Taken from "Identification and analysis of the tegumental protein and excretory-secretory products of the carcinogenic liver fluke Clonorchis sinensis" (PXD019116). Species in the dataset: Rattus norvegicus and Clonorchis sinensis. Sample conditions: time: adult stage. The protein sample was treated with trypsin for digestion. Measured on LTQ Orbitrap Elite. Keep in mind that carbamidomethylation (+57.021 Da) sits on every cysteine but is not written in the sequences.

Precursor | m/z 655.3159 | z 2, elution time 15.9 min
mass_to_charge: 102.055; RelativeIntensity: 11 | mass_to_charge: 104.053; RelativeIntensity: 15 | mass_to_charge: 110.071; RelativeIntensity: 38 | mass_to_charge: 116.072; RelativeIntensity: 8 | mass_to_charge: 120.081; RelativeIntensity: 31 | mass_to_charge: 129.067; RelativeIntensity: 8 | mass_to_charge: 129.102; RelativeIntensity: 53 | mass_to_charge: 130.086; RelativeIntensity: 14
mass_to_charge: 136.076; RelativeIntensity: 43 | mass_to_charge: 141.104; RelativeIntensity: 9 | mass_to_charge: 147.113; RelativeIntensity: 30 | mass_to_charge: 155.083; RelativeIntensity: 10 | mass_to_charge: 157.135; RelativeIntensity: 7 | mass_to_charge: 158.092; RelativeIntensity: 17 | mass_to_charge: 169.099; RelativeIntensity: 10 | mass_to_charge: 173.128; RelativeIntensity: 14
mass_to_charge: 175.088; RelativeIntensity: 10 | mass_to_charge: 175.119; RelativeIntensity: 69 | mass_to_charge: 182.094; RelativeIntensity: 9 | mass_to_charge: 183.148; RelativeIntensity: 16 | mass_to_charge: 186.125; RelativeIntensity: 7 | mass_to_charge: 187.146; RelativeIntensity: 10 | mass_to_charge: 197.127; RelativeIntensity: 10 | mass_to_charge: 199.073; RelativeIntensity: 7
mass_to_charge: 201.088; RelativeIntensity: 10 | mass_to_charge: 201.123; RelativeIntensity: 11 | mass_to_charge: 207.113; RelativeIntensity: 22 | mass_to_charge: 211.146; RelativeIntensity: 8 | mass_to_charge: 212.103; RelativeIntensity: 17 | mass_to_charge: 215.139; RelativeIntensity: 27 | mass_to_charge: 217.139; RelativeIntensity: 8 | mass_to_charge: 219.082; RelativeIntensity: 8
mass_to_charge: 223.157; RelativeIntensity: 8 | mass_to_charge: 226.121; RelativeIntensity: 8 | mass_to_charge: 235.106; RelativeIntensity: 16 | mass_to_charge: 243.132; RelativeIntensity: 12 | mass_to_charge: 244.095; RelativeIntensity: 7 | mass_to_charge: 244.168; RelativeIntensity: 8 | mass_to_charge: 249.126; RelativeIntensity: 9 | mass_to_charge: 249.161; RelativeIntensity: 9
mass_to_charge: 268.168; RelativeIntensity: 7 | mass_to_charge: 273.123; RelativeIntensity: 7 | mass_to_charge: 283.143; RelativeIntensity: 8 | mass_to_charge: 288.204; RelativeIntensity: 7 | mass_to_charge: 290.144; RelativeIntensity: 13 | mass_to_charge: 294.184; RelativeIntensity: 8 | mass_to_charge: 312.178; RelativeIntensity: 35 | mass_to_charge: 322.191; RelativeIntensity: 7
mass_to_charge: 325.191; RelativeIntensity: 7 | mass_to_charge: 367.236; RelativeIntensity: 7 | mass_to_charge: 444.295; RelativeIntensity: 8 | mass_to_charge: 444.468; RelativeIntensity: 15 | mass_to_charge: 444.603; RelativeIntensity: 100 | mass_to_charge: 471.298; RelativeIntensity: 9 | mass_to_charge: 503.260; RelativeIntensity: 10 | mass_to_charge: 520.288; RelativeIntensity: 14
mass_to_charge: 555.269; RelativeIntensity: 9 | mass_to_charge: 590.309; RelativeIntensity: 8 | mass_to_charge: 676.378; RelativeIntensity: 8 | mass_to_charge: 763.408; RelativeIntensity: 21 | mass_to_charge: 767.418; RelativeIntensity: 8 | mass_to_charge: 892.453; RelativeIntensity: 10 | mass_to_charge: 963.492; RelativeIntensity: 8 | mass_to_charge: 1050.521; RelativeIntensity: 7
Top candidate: AGMSAESGVPTFR
Assignment confidence: firm
Lower-ranked matches: none
Chemical formula: C55H88N16O19S | Matched intensity: 24% | Backbone bonds with an ion: 9 of 12
Fragment annotation: y1 175.12, y2 322.19, y4 520.29, y6 676.38, y7 763.41, y8 892.45, y9 963.49, y10 1050.52, b2 129.07, y1-NH3 158.09, y4-NH3 503.26, immonium E 102.06, immonium M 104.05, immonium F 120.08